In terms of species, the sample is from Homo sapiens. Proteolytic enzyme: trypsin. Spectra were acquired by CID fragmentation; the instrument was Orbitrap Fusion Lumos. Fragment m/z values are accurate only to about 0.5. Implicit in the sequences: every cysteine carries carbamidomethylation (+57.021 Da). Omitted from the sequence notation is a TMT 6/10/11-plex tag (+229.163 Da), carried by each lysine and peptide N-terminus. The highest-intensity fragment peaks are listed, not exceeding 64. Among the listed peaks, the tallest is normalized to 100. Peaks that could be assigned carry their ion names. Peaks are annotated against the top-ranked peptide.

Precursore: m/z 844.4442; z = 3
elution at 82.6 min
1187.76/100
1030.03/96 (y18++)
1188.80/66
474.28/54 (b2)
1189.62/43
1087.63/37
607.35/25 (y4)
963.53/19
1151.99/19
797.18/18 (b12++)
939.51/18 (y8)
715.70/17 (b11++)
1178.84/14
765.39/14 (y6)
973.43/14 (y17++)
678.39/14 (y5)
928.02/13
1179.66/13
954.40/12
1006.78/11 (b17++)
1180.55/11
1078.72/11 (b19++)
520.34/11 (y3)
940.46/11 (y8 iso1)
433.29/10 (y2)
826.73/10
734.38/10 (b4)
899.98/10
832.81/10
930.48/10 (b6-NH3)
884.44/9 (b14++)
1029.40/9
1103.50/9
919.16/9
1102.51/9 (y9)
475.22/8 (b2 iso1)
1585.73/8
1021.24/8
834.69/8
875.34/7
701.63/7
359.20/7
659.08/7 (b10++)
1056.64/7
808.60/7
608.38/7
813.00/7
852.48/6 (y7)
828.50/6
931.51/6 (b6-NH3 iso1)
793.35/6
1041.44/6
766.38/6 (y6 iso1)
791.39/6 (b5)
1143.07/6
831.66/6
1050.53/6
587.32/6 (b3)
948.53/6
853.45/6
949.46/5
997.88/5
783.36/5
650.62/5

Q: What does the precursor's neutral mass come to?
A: Neutral mass = 3 × (m/z − 1.00728) = 2530.311 Da.

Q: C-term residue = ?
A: K, that is, lysine.

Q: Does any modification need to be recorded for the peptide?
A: None to report.

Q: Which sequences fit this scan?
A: EDLFGRPSQGLYSSSASSGK
Certainty: 99%

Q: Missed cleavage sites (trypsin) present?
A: Zero missed sites.

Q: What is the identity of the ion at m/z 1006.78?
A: The ion at m/z 1006.78 is b17++, corresponding to the first 17 residues (EDLFGRPSQGLYSSSAS), charge 2+.

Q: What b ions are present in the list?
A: b2, b3, b4, b5, b10, b11, b12, b14, b17 and b19.